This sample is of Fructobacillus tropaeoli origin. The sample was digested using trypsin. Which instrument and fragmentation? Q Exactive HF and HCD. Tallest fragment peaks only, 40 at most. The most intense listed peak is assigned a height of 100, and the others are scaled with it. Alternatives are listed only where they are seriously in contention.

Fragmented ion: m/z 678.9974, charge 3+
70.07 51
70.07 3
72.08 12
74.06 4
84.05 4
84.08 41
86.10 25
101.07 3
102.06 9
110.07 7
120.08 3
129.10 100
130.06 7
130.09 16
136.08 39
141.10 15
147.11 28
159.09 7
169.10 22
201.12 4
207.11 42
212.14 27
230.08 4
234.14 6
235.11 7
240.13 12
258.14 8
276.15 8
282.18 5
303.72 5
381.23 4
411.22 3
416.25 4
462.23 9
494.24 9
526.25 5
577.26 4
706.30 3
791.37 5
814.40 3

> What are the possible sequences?
1) AYGIRDDEKPALEDWEK (prob. 0.99)

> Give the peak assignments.
m/z 129.10: y1-H2O
m/z 70.07: imm. P
m/z 207.11: a2
m/z 84.08: imm. K-NH3
m/z 136.08: imm. Y
m/z 147.11: y1
m/z 86.10: imm. L/I
m/z 169.10: internal PA
m/z 130.09: y1-NH3
m/z 141.10: internal PA-CO
m/z 102.06: imm. E
m/z 494.24: y8 2+
m/z 462.23: y3
m/z 258.14: y2-H2O
m/z 276.15: y2
m/z 235.11: b2
m/z 159.09: imm. W
m/z 526.25: internal PALED
m/z 282.18: internal PAL
m/z 791.37: b7
m/z 577.26: y4
m/z 84.05: imm. E-H2O
m/z 74.06: y1 2+
m/z 706.30: y5
m/z 411.22: internal PALE

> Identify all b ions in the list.
b2 and b7.